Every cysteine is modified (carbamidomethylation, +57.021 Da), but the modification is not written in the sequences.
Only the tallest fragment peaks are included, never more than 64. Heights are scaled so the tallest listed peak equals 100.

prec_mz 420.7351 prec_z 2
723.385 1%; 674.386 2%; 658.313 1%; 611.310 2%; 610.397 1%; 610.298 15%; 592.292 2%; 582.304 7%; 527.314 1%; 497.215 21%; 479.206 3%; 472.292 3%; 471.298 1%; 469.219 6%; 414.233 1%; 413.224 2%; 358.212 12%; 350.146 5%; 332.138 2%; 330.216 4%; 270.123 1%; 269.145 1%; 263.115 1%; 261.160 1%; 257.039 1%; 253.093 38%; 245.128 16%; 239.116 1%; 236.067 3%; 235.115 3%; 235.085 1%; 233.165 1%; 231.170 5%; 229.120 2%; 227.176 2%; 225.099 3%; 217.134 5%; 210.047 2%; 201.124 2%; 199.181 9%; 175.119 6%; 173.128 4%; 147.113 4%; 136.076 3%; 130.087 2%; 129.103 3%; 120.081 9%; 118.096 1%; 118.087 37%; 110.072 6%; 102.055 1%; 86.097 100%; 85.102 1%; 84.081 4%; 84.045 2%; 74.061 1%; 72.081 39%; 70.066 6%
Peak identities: 118.09 [y1 +V], 231.17 [y2 +L], 253.09 [b2 +DH], 350.15 [b3 +P], 497.22 [b4 +F], 610.30 [b5 +L], 723.39 [b6 +L], 235.09 [b2-H2O], 332.14 [b3-H2O], 479.21 [b4-H2O], 592.29 [b5-H2O], 225.10 [a2], 469.22 [a4], 582.30 [a5], 199.18 [internal LL-CO], 217.13 [internal PF-CO], 227.18 [internal LL], 233.17 [internal FL-CO], 245.13 [internal PF], 261.16 [internal FL], 358.21 [internal PFL], 471.30 [internal PFLL], 70.07 [P immonium], 72.08 [V immonium], 86.10 [L/I immonium], 110.07 [H immonium], 120.08 [F immonium]
Putative peptide: DHPFLLV
Reliability: strong
Chemical formula: C41H61N9O10
Mass error: +1.8 ppm
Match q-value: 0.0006
Order taken from the database: D1-H2

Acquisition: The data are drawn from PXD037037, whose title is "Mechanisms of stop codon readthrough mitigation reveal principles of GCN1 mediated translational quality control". The study covers Caenorhabditis elegans and Homo sapiens. The protein sample was treated with trypsin for digestion. MS2 spectra: HCD, acquired on Q Exactive HF.